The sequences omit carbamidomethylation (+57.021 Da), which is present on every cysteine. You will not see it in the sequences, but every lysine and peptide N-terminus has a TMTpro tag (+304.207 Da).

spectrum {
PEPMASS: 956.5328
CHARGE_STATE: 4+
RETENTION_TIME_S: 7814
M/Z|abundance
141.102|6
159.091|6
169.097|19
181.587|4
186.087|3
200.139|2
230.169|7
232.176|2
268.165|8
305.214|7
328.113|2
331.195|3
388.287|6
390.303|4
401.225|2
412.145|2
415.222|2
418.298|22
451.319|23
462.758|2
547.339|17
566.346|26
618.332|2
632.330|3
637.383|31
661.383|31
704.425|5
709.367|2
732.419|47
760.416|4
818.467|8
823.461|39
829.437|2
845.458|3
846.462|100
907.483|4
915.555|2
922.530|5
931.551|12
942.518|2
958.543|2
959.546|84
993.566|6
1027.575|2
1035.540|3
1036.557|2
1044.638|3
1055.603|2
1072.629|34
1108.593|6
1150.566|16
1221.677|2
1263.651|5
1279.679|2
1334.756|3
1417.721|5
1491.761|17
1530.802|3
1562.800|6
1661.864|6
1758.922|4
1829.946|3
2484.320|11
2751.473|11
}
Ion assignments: 451.319 y1 +K, 566.346 y2 +D, 637.383 y3 +A, 823.461 y4 +W, 922.530 y5 +V, 993.566 y6 +A, 1108.593 y7 +D, 1221.677 y8 +L, 1334.756 y9 +L, 2484.320 y16, 2751.473 y19 +PAV, 418.298 b1 +I, 547.339 b2 +E, 661.383 b3 +N, 732.419 b4 +A, 846.462 b5 +N, 959.546 b6 +L, 1072.629 b7 +I, 829.437 b5-NH3, 942.518 b6-NH3, 1055.603 b7-NH3, 390.303 a1, 704.425 a4, 818.467 a5, 931.551 a6, 1044.638 a7, 141.102 internal-PA-CO, 169.097 internal-PA, 186.087 internal-NA, 268.165 internal-PAV, 328.113 internal-PDD, 760.416 internal-PDDK, 907.483 internal-PDDKF, 1035.540 internal-PDDKFQ, 159.091 Imm-W, 305.214 tag ion
Best match: IENANLIPAVPDDKFQDLLDAVWADK
Assignment confidence: 99%
PTMs: only the fixed ones; Elemental formula: C156[13C]21H279N35[15N]6O51; Mass error: -0.1 ppm; Intensity explained: 84%; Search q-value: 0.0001

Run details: Taxon: Mus musculus. The peptides result from digestion with trypsin. Acquisition instrument: Orbitrap Fusion Lumos.